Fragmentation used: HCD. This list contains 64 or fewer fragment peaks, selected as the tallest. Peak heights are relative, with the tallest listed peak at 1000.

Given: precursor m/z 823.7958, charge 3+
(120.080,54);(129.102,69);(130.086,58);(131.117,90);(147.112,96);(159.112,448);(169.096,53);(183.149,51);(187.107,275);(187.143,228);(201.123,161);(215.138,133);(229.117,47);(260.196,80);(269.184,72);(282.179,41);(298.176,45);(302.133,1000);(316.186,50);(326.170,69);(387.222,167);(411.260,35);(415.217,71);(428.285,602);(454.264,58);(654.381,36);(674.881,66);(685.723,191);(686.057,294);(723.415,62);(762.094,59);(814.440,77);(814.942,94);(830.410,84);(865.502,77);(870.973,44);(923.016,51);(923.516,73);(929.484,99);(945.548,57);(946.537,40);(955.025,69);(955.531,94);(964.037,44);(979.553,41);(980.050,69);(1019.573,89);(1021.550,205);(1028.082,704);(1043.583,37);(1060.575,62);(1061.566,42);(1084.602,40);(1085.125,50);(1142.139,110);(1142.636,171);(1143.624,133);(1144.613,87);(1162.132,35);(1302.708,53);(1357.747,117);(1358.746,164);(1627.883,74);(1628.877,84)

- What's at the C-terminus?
  Lysine, symbol K.

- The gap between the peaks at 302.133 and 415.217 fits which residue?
  The spacing comes out at 113.084. That corresponds to leucine or isoleucine (L/I), residue mass 113.084.

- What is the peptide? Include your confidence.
  1. SVDIPLDKTVVNKDVFRDPALK | firm

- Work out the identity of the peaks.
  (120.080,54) imm. F;(129.102,69) y1-H2O;(130.086,58) y1-NH3;(131.117,90) n/a;(147.112,96) y1;(159.112,448) a2;(169.096,53) b2-H2O;(183.149,51) n/a;(187.107,275) b2;(187.143,228) n/a;(201.123,161) internal TV;(215.138,133) n/a;(229.117,47) internal DI;(260.196,80) y2;(269.184,72) n/a;(282.179,41) internal PAL;(298.176,45) n/a;(302.133,1000) b3;(316.186,50) n/a;(326.170,69) internal DIP;(387.222,167) a4;(411.260,35) y4-NH3;(415.217,71) b4;(428.285,602) y4;(454.264,58) internal PLDK;(654.381,36) internal PLDKTV;(674.881,66) n/a;(685.723,191) n/a;(686.057,294) n/a;(723.415,62) y19+++;(762.094,59) n/a;(814.440,77) n/a;(814.942,94) n/a;(830.410,84) n/a;(865.502,77) y15++;(870.973,44) n/a;(923.016,51) y16++;(923.516,73) y16++ M+1;(929.484,99) n/a;(945.548,57) y8;(946.537,40) n/a;(955.025,69) b17-H2O++;(955.531,94) b17-H2O++ M+1;(964.037,44) b17++;(979.553,41) y17++;(980.050,69) y17++ M+1;(1019.573,89) y18-NH3++;(1021.550,205) b18++;(1028.082,704) y18++;(1043.583,37) n/a;(1060.575,62) y9;(1061.566,42) b19-NH3++;(1084.602,40) n/a;(1085.125,50) n/a;(1142.139,110) y20++;(1142.636,171) y20++ M+1;(1143.624,133) n/a;(1144.613,87) n/a;(1162.132,35) b21++;(1302.708,53) y11;(1357.747,117) n/a;(1358.746,164) n/a;(1627.883,74) n/a;(1628.877,84) n/a